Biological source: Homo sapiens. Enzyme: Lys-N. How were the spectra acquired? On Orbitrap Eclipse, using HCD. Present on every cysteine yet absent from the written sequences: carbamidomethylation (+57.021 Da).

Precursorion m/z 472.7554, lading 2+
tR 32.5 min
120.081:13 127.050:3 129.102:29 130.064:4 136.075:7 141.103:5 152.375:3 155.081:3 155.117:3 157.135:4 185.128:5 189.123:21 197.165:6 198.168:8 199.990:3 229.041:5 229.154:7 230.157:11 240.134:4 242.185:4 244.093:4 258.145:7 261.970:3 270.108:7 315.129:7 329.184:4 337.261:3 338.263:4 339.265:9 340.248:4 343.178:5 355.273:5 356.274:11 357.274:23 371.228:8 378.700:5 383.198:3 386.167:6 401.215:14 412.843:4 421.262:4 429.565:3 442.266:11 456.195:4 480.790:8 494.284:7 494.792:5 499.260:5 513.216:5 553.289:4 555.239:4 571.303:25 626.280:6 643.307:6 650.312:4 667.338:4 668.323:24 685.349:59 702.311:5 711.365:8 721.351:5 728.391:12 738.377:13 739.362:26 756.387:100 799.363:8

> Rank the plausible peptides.
KEIAENALG (0.99)

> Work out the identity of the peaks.
157.135 → internal-IA-CO
185.128 → internal-IA
189.123 → y2
240.134 → b2-H2O
244.093 → internal-EN
258.145 → b2
315.129 → internal-AEN
343.178 → b6²⁺
371.228 → b3
378.700 → b7²⁺
386.167 → internal-AENA
442.266 → b4
571.303 → b5
667.338 → b6-H2O
668.323 → b6-NH3
685.349 → b6
728.391 → a7
738.377 → b7-H2O
739.362 → b7-NH3
756.387 → b7

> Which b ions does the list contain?
b2, b3, b4, b5, b6 and b7.

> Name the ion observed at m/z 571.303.
m/z 571.303 is b5: the first 5 residues (KEIAE), charge 1+.

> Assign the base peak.
It is b7 at m/z 756.387: the first 7 residues (KEIAENA), charge 1+.